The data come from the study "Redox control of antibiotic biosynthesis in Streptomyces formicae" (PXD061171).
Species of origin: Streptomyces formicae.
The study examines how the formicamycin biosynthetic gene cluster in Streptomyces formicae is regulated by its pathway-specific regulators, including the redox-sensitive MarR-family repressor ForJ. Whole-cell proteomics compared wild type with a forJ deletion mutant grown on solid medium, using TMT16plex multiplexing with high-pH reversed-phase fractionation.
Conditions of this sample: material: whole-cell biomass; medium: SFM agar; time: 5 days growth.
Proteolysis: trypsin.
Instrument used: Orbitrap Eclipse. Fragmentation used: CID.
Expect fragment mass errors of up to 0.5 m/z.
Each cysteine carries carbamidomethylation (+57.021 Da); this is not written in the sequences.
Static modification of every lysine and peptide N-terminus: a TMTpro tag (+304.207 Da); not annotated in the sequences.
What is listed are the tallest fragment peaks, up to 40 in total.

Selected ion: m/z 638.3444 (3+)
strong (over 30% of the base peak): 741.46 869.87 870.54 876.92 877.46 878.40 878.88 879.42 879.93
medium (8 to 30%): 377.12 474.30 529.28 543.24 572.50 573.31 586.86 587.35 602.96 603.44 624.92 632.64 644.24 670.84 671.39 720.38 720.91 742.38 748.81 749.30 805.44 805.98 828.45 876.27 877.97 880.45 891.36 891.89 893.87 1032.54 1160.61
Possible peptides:
  RYEQGFSPAVGLER, 0.99
Elemental formula: C79[13C]7H134N22[15N]2O25
Monoisotopic mass: 1912.0128 Da
Error: -0.7 ppm
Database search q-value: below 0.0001
Protein: Putative transferase (KY5_0157c, A0A291Q0Z8)
Species: Streptomyces formicae
Measured neutral mass: 1912.011 Da
Annotation:
377.12,b3^2+
474.30,y4
543.24,b6^2+
573.31,y5
586.86,b7^2+
632.64,p-H2O^3+
644.24,y6
670.84,b9^2+
720.38,b10^2+
741.46,y7
742.38,y7 M+1
748.81,b11^2+
805.44,b12^2+
828.45,y8
869.87,b13^2+
1032.54,y10
1160.61,y11